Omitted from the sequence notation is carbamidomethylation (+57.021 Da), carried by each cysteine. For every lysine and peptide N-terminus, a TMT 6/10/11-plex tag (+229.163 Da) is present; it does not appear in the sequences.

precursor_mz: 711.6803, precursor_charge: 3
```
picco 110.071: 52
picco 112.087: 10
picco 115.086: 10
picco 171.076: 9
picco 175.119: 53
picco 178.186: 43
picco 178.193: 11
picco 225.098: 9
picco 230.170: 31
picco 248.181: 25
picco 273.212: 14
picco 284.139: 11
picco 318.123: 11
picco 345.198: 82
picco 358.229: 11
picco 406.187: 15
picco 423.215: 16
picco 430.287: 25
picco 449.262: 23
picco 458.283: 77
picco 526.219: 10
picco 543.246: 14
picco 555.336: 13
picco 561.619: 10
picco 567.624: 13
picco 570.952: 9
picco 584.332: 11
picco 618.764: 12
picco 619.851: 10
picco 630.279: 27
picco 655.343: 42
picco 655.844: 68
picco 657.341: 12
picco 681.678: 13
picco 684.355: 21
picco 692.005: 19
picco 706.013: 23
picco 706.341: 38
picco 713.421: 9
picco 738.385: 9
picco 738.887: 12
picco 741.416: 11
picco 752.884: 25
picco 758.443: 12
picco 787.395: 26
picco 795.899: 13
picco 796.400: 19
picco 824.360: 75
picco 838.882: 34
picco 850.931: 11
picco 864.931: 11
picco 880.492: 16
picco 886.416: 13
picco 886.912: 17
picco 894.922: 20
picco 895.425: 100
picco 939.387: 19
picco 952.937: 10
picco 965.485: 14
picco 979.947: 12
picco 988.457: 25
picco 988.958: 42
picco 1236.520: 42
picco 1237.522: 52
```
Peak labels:
175.119 y1
406.187 y3
543.246 y4
630.279 y5
824.360 y7
939.387 y8
1236.520 y11
618.764 y11^2+
894.922 y15^2+
345.198 b1
458.283 b2
555.336 b3
741.416 b4
449.262 b5^2+
655.343 b9^2+
795.899 b12^2+
318.123 y2-NH3
526.219 y4-NH3
886.416 y15-NH3^2+
880.492 b5-NH3
430.287 a2
713.421 a4
225.098 int HS
284.139 int PW
110.071 imm. H
112.087 imm. R-NH3
230.170 intact tag
796.400 b12^2+ isotope
886.912 y15-NH3^2+ isotope
1237.522 y11 isotope
ID: DLPWRPAEDGHSHACR
ID confidence: firm
Alternative assignments: n/a
PTMs: only the fixed ones; Monoisotopic mass: 2132.0173 Da; Mass error: +0.8 ppm; Intensity explained: 53%; Bonds covered: 11 of 15; Source protein: Laminin subunit beta-2 (LAMB2, P55268); Location: 330-345; Neutral mass: 2132.019 Da; Order not fixed by the main ion series: P6-E8, G10-H11, A14-C15

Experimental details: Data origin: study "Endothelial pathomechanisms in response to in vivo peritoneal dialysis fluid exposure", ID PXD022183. Material from Homo sapiens was analysed. Digestion of the proteins employed trypsin. Note that the data were acquired on Q Exactive with HCD fragmentation.